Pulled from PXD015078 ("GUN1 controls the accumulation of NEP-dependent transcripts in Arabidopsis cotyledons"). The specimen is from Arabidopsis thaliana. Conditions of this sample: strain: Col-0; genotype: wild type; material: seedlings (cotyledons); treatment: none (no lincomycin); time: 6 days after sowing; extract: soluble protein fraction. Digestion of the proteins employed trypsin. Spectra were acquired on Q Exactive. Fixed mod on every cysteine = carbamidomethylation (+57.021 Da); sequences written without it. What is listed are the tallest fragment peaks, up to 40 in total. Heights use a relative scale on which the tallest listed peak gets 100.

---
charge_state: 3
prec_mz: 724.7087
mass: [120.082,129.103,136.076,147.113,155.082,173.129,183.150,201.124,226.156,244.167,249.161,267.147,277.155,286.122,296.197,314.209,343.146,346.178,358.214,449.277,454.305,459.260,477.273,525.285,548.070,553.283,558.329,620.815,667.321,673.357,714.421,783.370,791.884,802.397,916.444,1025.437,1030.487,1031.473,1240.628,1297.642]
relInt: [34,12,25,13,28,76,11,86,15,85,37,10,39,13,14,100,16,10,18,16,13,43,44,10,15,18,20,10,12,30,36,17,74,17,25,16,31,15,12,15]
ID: SILYIPGMGPLNNEDVTNPK (prob. 99%)
Elemental formula: C96H154N24O31S
Theoretical neutral mass: 2171.0933 Da
Precursor error: +5.1 ppm
Explained intensity: 84%
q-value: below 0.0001
Order not shown by the fragments: S1-I2, P6-M8, P10-L11
Labelled peaks: 129.103 is y1-18, 136.076 is imm. Y, 147.113 is y1, 155.082 is int(PG), 173.129 is a2, 201.124 is b2, 226.156 is y2-18, 244.167 is y2, 249.161 is int(LY-28), 277.155 is int(LY), 286.122 is int(PGM), 296.197 is b3-18, 314.209 is b3, 343.146 is int(PGMG), 358.214 is y3, 449.277 is a4, 459.260 is y4, 477.273 is b4, 553.283 is int(PGMGPL), 558.329 is y5, 620.815 is y11^2, 673.357 is y6, 783.370 is y15-17^2, 791.884 is y15^2, 802.397 is y7, 916.444 is y8, 1030.487 is y9, 1240.628 is y11, 1297.642 is y12